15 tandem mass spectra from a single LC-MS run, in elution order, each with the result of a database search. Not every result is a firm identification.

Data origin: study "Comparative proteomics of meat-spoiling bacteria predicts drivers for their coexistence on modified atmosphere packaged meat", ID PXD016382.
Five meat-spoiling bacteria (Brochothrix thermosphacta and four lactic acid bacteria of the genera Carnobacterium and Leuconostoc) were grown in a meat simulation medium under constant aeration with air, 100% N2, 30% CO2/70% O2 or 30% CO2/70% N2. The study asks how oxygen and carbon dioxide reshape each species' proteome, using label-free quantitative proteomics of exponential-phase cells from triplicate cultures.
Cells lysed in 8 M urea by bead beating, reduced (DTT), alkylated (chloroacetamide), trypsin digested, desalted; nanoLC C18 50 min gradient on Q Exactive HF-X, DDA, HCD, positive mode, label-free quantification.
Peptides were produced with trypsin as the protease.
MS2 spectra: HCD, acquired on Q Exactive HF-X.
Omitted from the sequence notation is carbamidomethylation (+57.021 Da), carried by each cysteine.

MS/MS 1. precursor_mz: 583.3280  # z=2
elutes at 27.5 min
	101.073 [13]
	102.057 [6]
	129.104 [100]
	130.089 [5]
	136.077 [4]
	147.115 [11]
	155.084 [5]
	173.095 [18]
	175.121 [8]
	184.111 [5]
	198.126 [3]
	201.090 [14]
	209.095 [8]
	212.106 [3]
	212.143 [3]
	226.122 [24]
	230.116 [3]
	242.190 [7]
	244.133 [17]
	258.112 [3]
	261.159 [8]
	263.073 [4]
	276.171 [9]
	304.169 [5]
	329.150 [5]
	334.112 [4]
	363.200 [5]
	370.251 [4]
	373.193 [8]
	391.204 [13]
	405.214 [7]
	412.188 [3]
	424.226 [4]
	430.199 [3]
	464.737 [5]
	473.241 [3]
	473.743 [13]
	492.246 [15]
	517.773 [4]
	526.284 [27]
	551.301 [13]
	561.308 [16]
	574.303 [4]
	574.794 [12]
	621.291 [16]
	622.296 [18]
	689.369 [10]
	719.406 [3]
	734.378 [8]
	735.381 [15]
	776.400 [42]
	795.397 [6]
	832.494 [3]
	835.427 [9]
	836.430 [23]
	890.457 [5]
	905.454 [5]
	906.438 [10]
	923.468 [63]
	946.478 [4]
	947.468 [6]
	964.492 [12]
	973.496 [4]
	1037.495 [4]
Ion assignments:
imm(Q)	101.073
imm(E)	102.057
y1-H2O	129.104
y1-NH3	130.089
imm(Y)	136.077
y1	147.115
b2	242.190
y2-NH3	244.133
y2	261.159
b3	370.251
y3	424.226
y8-NH3^2+	517.773
y8^2+	526.284
y6	795.397
y7-H2O	905.454
y7-NH3	906.438
y7	923.468
Candidate peptides:
- IKQEELYNK picked at isotope +1 90%
Mods: none | Explained intensity: 41% | Organism: Carnobacterium divergens

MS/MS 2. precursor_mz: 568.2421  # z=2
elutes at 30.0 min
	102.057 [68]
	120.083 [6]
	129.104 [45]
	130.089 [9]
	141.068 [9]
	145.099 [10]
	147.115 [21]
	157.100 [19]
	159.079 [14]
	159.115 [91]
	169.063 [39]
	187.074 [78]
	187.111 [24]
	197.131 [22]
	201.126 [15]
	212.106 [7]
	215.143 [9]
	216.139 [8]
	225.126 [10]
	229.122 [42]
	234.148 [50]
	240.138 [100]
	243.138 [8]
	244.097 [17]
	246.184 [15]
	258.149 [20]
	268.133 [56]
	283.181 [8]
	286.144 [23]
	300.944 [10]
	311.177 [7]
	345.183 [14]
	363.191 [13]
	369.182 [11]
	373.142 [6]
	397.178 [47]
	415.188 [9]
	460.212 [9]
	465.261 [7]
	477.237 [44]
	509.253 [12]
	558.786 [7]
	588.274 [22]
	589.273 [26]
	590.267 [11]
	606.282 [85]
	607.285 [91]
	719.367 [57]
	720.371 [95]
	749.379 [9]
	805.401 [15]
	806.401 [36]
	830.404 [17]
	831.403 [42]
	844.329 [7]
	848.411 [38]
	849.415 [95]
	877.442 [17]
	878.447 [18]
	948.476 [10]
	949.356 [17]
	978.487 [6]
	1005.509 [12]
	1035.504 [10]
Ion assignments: nothing assigned
Candidate peptides: no reliable match

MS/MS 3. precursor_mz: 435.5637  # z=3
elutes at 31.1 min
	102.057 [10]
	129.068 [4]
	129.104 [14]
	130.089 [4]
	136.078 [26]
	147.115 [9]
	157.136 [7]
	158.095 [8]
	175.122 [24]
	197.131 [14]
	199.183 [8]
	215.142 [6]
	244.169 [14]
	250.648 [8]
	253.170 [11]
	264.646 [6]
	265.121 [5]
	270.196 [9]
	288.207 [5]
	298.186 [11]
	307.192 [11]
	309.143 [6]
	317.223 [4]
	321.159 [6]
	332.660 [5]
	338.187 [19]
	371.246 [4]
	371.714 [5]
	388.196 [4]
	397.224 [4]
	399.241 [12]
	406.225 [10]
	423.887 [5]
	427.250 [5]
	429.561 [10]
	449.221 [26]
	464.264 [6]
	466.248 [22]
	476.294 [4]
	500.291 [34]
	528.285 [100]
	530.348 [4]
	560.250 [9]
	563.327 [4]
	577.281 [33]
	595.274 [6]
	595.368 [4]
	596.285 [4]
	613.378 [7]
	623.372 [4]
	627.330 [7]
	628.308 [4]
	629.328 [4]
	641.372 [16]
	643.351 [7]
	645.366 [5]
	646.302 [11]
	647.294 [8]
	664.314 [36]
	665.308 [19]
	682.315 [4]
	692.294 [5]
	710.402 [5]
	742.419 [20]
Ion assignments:
imm(E)	102.057
imm(Y)	136.078
y1-NH3	158.095
y1	175.122
b2-NH3	253.170
b4^2+	264.646
b2	270.196
y2-NH3	321.159
y5^2+	332.660
y2	338.187
a3	371.246
b3	399.241
precursor-H2O^3+	429.561
y3-NH3	449.221
y3	466.248
a4	500.291
b4	528.285
y4-NH3	560.250
y4	577.281
a5	613.378
b5	641.372
y5-H2O	646.302
y5	664.314
Candidate peptides:
- LREEISE[Dehydrated]QYR 75%
- LREEIS[Dehydrated]EQYR 10%

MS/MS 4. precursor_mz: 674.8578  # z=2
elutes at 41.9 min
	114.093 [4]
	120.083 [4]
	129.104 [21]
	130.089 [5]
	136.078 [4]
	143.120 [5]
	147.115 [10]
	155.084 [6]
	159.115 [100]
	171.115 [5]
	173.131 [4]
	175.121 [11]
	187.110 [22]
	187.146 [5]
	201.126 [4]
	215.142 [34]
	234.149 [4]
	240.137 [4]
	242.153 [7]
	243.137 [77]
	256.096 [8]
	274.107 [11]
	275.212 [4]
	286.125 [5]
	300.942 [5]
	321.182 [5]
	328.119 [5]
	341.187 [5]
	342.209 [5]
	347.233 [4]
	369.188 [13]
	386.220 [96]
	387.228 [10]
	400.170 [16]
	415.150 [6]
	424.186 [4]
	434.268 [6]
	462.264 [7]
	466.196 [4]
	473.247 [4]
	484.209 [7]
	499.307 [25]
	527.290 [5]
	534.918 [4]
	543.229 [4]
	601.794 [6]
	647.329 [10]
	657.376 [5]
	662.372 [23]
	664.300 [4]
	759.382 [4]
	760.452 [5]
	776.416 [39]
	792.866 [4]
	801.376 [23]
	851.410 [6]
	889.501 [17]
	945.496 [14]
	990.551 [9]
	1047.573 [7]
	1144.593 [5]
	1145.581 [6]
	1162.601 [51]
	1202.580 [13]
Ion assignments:
imm(Y)	136.078
a2	159.115
y1	175.121
b2	187.110
int(TL-CO)	187.146
int(TL)	215.142
int(N[Deamidated]GT-H2O)	256.096
int(N[Deamidated]GT)	274.107
y3	386.220
y4	499.307
y5	662.372
y6-NH3	759.382
y6	776.416
y7	889.501
y8	990.551
y9	1047.573
y10-H2O	1144.593
y10-NH3	1145.581
y10	1162.601
Candidate peptides:
- SVN[Deamidated]GTLNYIPNR 99%
Mods: deamidation on N3 | Error: +16.9 ppm | Explained intensity: 56%

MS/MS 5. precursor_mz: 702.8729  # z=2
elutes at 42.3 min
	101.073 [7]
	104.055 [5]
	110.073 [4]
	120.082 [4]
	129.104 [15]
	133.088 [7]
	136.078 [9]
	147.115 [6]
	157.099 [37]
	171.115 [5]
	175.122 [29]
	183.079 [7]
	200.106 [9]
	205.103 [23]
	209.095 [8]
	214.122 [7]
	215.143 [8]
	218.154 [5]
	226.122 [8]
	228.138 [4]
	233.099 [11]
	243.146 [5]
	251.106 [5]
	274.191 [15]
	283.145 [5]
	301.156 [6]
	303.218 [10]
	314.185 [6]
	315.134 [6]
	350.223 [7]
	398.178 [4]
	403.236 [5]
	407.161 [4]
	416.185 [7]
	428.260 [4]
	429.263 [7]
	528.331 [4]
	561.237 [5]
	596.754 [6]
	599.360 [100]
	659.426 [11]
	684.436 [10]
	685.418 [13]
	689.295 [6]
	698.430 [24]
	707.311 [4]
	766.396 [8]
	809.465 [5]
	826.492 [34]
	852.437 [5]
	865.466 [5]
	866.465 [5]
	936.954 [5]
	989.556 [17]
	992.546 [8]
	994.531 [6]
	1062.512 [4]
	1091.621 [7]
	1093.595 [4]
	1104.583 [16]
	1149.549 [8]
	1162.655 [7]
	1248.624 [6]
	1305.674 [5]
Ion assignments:
imm(Q)	101.073
a2	129.104
imm(Y)	136.078
b2	157.099
y1	175.122
b3	214.122
int(QV)	228.138
y2	274.191
b4-H2O	283.145
b4	301.156
y3	403.236
int(N[Deamidated]YQ)	407.161
b5	416.185
b6-H2O	561.237
y5	599.360
b7-H2O	689.295
y6	698.430
b7	707.311
y7-NH3	809.465
y7	826.492
y8	989.556
y9	1104.583
y12	1305.674
Candidate peptides:
- VGGSN[Deamidated]YQVPVEVR 99%
Mods: deamidation on N5 | Error: +19.0 ppm | Explained intensity: 56%

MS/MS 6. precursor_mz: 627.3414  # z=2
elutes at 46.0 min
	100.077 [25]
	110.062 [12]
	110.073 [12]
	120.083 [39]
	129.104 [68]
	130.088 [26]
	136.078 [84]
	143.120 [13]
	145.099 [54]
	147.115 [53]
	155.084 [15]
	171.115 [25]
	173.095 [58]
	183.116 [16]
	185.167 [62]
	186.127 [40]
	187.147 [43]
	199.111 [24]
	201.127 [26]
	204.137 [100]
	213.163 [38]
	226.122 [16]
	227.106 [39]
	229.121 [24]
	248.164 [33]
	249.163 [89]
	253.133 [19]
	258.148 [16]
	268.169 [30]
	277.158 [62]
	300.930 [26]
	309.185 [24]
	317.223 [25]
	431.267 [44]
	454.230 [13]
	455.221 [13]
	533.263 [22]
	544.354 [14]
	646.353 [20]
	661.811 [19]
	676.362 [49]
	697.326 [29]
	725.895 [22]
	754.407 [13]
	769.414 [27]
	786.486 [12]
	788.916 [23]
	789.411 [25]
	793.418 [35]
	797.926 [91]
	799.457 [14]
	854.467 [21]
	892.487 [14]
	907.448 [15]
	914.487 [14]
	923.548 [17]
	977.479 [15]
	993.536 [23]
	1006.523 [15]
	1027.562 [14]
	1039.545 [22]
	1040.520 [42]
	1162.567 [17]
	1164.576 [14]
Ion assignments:
imm(H)	110.073
y1-H2O	129.104
y1-NH3	130.088
y1	147.115
a2	199.111
b2	227.106
y2	248.164
b8^2+	454.230
b4	455.221
y7	799.457
b8	907.448
y8	914.487
b9	1006.523
Candidate peptides:
- PELDHLMAVTK 90%
Mods: none | Error: +15.7 ppm | Explained intensity: 17% | Organism: Carnobacterium divergens

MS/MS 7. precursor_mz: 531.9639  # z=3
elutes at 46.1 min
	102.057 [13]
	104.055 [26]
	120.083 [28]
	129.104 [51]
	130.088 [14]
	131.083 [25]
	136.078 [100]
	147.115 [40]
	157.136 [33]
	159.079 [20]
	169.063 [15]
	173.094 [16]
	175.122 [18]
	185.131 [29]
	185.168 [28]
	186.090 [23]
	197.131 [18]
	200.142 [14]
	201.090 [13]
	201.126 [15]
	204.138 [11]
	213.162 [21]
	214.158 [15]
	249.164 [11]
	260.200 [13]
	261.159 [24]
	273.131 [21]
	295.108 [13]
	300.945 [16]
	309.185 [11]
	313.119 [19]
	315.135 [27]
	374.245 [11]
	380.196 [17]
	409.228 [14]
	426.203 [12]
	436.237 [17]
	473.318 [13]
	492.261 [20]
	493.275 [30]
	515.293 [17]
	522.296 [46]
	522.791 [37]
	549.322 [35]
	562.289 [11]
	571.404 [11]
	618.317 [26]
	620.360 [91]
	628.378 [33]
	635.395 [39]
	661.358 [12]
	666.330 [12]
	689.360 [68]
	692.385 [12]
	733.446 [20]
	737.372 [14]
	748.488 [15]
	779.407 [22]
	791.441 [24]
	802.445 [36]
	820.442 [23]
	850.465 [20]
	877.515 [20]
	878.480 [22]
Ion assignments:
imm(E)	102.057
y1-H2O	129.104
y1-NH3	130.088
imm(Y)	136.078
y1	147.115
b3^2+	173.094
int(ANE)	315.135
b5	515.293
y5	618.317
b6	628.378
y6	689.360
b7	791.441
y7	802.445
Candidate peptides:
- TKDVALYLANEVEK picked at isotope +1 99%
Mods: none | Explained intensity: 30%

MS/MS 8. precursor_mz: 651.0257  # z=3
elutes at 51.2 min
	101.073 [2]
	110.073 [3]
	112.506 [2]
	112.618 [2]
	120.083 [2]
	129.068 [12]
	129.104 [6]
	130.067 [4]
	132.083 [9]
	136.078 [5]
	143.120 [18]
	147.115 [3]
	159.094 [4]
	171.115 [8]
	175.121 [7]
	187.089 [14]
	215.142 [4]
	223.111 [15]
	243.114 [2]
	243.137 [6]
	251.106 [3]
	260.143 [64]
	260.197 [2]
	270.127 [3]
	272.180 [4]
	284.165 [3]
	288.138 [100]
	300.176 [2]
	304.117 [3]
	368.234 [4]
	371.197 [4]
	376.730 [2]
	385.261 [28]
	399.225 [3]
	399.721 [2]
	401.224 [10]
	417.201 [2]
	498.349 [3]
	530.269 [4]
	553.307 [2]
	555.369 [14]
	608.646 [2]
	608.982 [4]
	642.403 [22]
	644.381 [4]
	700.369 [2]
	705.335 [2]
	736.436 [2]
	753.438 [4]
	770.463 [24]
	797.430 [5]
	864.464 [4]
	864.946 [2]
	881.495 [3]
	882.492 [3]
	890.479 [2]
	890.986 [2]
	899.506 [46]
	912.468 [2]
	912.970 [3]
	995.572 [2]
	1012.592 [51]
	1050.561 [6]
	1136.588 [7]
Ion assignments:
imm(F)	120.083
y1-H2O	129.104
a2	143.120
y1	147.115
b2	171.115
b8-NH3^2+	399.225
y5	553.307
y7	797.430
y17^2+	890.479
y17^2+ M+1	890.986
y11	1136.588
Candidate peptides:
- AVSDTIKVPAGNPFFTTGK picked at isotope +1 70%

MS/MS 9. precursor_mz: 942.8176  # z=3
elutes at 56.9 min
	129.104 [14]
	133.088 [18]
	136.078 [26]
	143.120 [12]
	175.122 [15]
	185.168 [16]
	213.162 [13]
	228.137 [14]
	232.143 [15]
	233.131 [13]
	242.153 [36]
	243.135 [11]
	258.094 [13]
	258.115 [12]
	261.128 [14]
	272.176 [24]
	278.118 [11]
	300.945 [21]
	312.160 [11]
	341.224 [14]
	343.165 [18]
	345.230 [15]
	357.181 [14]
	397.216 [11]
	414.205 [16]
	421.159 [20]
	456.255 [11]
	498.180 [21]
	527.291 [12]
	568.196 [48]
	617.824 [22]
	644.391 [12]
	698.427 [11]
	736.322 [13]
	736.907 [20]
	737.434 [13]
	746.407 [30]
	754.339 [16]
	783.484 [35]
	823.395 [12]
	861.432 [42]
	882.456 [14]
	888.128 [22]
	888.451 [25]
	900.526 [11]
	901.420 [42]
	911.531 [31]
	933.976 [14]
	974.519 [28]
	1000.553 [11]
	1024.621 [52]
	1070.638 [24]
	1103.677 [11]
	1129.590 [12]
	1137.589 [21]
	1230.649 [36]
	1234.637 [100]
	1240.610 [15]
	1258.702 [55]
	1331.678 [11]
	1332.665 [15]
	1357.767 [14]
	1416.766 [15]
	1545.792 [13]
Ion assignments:
imm(Y)	136.078
y1	175.122
y2	272.176
int(PCY)	421.159
int(PCYM[Oxidation])	568.196
y10^2+	617.824
y6	746.407
y7	861.432
y14^2+	901.420
b8	911.531
y8	974.519
b9	1024.621
y9	1137.589
y10	1234.637
Candidate peptides:
- IKEDIVNVIPCYM[Oxidation]PYIDAQFQPR picked at isotope +1 90%
Mods: oxidation on M13 | Explained intensity: 38%

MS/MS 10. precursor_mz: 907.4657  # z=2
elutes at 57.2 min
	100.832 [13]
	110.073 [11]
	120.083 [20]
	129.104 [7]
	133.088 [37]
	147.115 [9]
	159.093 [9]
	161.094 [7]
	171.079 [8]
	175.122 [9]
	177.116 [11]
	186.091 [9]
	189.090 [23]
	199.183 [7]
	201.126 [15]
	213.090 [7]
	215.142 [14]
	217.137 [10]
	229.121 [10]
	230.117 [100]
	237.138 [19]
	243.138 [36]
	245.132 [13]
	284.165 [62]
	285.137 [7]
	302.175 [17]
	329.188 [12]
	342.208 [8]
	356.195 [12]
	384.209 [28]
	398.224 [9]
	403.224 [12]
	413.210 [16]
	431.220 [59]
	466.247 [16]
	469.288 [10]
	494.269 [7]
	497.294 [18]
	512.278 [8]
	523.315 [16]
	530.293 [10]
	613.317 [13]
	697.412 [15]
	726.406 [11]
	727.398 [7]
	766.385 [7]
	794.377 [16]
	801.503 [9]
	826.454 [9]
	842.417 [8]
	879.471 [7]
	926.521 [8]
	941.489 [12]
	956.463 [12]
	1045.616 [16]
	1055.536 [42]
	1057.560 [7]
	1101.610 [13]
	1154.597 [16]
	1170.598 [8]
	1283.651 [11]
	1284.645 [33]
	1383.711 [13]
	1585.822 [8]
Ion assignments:
imm(H)	110.073
imm(F)	120.083
a2	161.094
b2-H2O	171.079
b2	189.090
int(SL)	201.126
y2-NH3	213.090
int(TI)	215.142
int(EV)	229.121
y2	230.117
int(HV)	237.138
int(IE)	243.138
b3-H2O	284.165
int(FH)	285.137
b3	302.175
y3	329.188
int(IEV)	342.208
int(FHV)	384.209
int(LFH)	398.224
a4	403.224
b4-H2O	413.210
b4	431.220
y4	466.247
int(LFHV)	497.294
b5-H2O	512.278
b5	530.293
y5	613.317
y6	726.406
y8	926.521
y10	1170.598
y11	1284.645
y12	1383.711
Candidate peptides:
- STIEVNDESLLFHVPN 99%
Mods: none | Error: +15.1 ppm | Explained intensity: 62%

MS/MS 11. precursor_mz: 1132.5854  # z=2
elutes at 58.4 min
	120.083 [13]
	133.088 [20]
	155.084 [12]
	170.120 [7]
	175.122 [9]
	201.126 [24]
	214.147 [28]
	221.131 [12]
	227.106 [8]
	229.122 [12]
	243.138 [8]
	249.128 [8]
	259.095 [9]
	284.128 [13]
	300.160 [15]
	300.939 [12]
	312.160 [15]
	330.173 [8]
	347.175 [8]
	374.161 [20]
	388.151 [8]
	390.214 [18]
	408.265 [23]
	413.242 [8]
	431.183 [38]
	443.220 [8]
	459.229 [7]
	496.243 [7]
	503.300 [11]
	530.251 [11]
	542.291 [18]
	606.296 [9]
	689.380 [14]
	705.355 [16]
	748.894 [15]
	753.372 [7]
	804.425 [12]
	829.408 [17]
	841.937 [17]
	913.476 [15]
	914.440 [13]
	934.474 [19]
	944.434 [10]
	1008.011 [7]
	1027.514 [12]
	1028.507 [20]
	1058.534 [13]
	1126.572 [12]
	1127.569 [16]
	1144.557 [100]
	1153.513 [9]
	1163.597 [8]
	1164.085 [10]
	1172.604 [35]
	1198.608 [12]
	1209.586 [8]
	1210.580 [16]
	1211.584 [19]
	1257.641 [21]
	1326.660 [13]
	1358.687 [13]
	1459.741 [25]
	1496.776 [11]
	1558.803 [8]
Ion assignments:
y1	175.122
b3	300.160
b4	413.242
b5	542.291
b6	705.355
b7	804.425
y9	1144.557
y10	1257.641
y11	1358.687
y12	1459.741
y13	1558.803
Candidate peptides:
- EAVLEYVTTLPQEECNVLR picked at isotope +1 98%
Mods: only the fixed ones | Explained intensity: 25%

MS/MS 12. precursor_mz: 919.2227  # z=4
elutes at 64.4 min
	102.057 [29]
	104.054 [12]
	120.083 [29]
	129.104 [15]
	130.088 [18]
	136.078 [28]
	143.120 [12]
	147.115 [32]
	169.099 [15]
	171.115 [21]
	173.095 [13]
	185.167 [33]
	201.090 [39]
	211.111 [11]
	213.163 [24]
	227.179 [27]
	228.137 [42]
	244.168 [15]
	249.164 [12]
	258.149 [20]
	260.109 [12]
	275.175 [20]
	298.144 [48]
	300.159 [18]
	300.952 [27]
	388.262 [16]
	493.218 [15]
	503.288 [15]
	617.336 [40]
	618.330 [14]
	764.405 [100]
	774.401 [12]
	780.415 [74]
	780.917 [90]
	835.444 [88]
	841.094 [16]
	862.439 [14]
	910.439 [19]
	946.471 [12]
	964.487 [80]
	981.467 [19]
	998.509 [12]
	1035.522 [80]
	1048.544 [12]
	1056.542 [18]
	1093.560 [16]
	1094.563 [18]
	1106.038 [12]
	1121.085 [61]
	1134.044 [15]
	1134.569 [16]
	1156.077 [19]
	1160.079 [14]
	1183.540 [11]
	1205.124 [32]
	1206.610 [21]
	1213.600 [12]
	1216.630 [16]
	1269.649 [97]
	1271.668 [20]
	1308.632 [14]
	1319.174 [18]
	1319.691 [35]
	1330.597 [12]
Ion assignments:
imm(E)	102.057
imm(M)	104.054
imm(F)	120.083
y1-H2O	129.104
y1-NH3	130.088
imm(Y)	136.078
int(VA-CO)	143.120
y1	147.115
int(PA)	169.099
int(VA)	171.115
int(AE-CO)	173.095
int(AE)	201.090
b2-NH3	211.111
int(LL)	227.179
b2	228.137
y2-NH3	258.149
y2	275.175
int(EPA)	298.144
y5-H2O^2+	300.159
y3	388.262
y4	503.288
y5	617.336
y6	764.405
y7	835.444
b25^3+	946.471
y8	964.487
y9	1035.522
b18^2+	1056.542
b19^2+	1121.085
b21^2+	1205.124
b22^2+	1269.649
b23^2+	1319.174
Candidate peptides:
- LNTDYVDTLLLHRPDTLMEPAEVAEAFNDLQK picked at isotope +2 90%
Mods: none | Explained intensity: 62%

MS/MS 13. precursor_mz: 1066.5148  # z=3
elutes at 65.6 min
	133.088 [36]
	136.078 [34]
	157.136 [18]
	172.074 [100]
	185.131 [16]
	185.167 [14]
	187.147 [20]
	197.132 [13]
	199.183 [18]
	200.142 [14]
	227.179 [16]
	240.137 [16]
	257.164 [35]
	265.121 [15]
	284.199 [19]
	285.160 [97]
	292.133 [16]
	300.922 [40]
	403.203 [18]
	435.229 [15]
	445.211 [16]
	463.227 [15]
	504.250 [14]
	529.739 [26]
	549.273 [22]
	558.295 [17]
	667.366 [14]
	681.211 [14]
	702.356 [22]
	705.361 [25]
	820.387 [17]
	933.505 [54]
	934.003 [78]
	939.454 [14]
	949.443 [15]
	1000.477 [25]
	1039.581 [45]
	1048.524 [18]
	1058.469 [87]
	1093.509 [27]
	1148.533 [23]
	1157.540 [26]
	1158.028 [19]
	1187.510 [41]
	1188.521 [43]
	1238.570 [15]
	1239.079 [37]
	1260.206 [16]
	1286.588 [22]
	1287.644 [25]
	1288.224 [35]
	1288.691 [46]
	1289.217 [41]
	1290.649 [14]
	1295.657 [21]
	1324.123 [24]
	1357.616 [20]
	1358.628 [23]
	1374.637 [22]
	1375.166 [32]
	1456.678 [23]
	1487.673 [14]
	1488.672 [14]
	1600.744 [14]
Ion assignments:
imm(Y)	136.078
b2	172.074
a3	257.164
b3	285.160
int(IYTG)	435.229
y9^2+	529.739
b5	549.273
b7-NH3	702.356
y18^2+	1000.477
y9	1058.469
y19^2+	1093.509
y20-H2O^2+	1148.533
y20^2+	1157.540
y10	1187.510
y10 M+1	1188.521
y21^2+	1239.079
y11	1286.588
b11	1295.657
y23^2+	1324.123
y12	1357.616
y12 M+1	1358.628
y24^2+	1374.637
Candidate peptides:
- GNIYTGLYQWVN[Deamidated]GELEAVEPETHCSAEK picked at isotope +2 90%
Mods: deamidation on N12 | Explained intensity: 45% | Organism: Carnobacterium divergens

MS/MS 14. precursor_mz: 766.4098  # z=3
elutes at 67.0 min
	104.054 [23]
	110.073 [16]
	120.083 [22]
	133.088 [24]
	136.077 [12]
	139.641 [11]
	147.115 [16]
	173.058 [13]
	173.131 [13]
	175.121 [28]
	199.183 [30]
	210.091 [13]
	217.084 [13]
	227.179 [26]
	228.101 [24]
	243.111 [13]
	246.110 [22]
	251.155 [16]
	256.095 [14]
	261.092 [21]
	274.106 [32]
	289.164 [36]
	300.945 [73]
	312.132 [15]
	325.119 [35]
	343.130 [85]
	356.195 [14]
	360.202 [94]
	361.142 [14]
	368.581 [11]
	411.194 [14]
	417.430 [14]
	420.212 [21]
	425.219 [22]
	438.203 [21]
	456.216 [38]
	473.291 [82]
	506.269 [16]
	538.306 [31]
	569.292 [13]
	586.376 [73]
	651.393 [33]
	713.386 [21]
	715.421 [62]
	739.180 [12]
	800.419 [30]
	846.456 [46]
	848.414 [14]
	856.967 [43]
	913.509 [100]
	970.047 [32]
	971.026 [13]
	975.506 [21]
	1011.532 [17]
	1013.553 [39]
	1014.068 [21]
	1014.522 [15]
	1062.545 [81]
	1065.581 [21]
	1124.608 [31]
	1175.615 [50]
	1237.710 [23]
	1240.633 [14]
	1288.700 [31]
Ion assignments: nothing assigned
Candidate peptides: unknown

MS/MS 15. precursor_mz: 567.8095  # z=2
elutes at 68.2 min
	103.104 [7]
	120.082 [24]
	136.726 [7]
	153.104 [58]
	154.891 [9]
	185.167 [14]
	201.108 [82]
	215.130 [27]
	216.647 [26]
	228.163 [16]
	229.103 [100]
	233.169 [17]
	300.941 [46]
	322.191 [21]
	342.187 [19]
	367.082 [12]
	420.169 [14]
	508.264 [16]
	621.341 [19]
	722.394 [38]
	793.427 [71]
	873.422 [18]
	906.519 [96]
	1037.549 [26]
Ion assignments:
imm(F)	120.082
a2	201.108
b2	229.103
y2	322.191
b3	342.187
y4	508.264
y5	621.341
y6	722.394
y7	793.427
y8	906.519
y9	1037.549
Candidate peptides:
- PMIATLGEFR 99%
Mods: none | Error: +12.4 ppm | Explained intensity: 65%